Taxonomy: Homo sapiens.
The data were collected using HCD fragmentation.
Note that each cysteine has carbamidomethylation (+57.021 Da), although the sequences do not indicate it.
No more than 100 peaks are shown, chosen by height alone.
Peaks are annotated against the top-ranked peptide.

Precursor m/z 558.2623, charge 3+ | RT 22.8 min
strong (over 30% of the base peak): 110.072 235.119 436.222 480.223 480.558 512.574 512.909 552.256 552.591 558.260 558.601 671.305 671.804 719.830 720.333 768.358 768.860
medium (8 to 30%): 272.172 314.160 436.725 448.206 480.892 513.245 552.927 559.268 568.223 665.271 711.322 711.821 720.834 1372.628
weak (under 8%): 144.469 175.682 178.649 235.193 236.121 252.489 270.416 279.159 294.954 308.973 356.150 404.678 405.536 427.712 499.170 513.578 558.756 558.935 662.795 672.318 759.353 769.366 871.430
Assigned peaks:
110.07,immonium H
235.12,b2
236.12,b2 13C
272.17,y2
279.16,y4^2+
314.16,b3-H2O
427.71,y7-NH3^2+
436.22,y7^2+
436.73,y7^2+ 13C
480.22,y12^3+
480.56,y12^3+ 13C
480.89,y12^3+ 13C2
512.57,y13^3+
512.91,y13^3+ 13C
513.25,y13^3+ 13C2
513.58,y13^3+ 13C3
552.26,precursor-H2O^3+
552.59,precursor-H2O^3+ 13C
552.93,precursor-H2O^3+ 13C2
558.26,precursor^3+
568.22,int. PPEED
662.80,y11-NH3^2+
671.31,y11^2+
671.80,y11^2+ 13C
711.32,y12-NH3^2+
711.82,y12-NH3^2+ 13C
719.83,y12^2+
720.33,y12^2+ 13C
720.83,y12^2+ 13C2
759.35,y13-H2O^2+
768.36,y13^2+
768.86,y13^2+ 13C
769.37,y13^2+ 13C2
871.43,y7
Top candidate: HPPPEEDQGEERPR
Confidence in the match: fairly confident
Molecular formula: C69H105N23O26
Monoisotopic mass: 1671.7601 Da
Protein: Proline-rich acidic protein 1 (PRAP1, Q96NZ9)
Organism: Homo sapiens
Order taken from the database: P4-D7, Q8-E10, E11-R12, P13-R14